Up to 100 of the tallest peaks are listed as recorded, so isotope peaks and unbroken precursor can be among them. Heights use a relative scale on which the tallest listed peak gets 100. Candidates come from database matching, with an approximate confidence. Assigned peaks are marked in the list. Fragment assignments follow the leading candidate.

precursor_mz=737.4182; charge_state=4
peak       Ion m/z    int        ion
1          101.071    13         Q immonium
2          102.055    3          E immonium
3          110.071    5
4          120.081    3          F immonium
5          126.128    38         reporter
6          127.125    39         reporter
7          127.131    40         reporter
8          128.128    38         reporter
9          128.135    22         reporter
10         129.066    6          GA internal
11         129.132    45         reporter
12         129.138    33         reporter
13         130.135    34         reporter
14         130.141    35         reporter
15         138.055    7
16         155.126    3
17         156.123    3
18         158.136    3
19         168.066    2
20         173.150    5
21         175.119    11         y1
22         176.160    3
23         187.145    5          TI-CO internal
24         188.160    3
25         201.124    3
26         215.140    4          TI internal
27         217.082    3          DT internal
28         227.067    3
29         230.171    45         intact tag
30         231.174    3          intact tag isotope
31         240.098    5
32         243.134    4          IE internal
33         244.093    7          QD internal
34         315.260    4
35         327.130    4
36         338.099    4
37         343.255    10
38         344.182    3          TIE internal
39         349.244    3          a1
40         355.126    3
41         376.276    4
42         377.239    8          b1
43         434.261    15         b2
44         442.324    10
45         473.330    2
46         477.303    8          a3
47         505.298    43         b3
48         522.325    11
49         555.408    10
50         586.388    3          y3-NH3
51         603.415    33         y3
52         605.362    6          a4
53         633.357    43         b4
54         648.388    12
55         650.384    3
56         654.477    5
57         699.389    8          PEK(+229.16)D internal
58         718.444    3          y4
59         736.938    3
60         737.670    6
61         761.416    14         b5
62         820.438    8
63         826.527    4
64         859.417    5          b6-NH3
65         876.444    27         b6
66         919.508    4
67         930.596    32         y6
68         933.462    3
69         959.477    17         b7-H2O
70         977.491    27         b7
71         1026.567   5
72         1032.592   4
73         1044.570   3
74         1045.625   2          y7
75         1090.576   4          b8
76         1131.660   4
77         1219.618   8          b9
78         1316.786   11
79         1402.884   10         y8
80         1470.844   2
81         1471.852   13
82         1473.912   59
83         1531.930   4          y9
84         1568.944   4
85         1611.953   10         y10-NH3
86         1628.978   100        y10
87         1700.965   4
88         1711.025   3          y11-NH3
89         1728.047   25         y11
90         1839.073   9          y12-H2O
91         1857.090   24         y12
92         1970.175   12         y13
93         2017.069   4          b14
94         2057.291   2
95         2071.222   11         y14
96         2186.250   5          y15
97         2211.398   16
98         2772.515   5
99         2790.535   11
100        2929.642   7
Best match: (+229.16)-FGAQQDTIEVPEK(+229.16)DLVDK(+229.16)AR, very high
Modified residues: a TMT 6/10/11-plex tag on the N-terminus, a TMT 6/10/11-plex tag on K13 and a TMT 6/10/11-plex tag on K18 | Formula: C122[13C]12H219N30[15N]3O40 | Intensity explained: 76% | Backbone bonds with an ion: 17 of 19 | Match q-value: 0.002 | Species: Homo sapiens | Neutral mass: 2945.644 Da | Residues whose order the peaks leave open: L15-V16, K18-A19

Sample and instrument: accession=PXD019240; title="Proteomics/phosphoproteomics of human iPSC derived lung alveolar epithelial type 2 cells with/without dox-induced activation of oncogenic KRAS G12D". The biological material was derived from Homo sapiens. The sample: strain: iPSC line with NKX2-1 GFP and SFTPC tdTomato reporters; material: iPSC-derived alveolar epithelial type 2 cells; genotype: doxycycline-inducible KRAS G12D in AAVS1; extract: whole proteome; tmt mix: doxycycline vs vehicle. Digest: trypsin. The spectra were recorded on Q Exactive HF-X. Where isotope peaks gave a fragment's charge, it was converted to its singly charged m/z.